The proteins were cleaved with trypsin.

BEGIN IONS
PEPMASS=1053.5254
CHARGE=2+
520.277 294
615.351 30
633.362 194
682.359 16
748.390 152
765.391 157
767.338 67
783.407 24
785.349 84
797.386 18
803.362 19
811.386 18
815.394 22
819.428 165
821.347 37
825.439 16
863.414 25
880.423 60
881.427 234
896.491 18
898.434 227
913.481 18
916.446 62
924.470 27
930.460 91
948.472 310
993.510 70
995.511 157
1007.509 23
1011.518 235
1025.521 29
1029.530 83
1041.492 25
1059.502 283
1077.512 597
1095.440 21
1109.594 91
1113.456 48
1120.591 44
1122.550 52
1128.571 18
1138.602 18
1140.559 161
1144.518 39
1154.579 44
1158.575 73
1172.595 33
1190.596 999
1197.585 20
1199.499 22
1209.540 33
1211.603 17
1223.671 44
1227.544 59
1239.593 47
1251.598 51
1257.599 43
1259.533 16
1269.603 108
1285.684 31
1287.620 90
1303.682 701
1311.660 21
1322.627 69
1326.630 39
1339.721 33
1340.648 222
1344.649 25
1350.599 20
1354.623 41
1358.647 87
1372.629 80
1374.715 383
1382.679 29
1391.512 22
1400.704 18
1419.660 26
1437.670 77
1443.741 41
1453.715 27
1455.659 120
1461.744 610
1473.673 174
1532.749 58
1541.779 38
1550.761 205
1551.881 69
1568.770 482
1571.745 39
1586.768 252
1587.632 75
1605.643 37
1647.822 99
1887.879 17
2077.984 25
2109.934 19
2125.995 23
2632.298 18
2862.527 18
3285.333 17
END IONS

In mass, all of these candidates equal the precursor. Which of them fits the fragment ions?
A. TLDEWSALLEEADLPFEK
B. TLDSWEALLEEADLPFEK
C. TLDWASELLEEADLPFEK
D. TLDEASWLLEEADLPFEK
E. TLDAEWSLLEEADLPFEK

The answer is TLDEWSALLEEADLPFEK, option A. b and y ions with a match: 19 for A, 17 for B, 16 for C, 17 for D and 16 for E.

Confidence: 0.99
Fragment ions:
1190.60	y10
1303.68	y11
1461.74	y13
1077.51	y9
1568.77	b14-H2O
1374.72	y12
948.47	y8
520.28	y4
1059.50	y9-H2O
1586.77	b14
1011.52	b9-H2O
898.43	b8-H2O
1340.65	b12-H2O
633.36	y5
1473.67	b13
819.43	y7
1140.56	b10-H2O
748.39	y6
1455.66	b13-H2O
1269.60	b11-H2O
1647.82	y14
930.46	y8-H2O
1287.62	b11
1358.65	b12
785.35	b7-H2O
1029.53	b9
1158.58	b10
916.45	b8
880.42	y15-NH3^2
1443.74	y13-H2O
1172.60	y10-H2O
1285.68	y11-H2O
615.35	y5-H2O
803.36	b7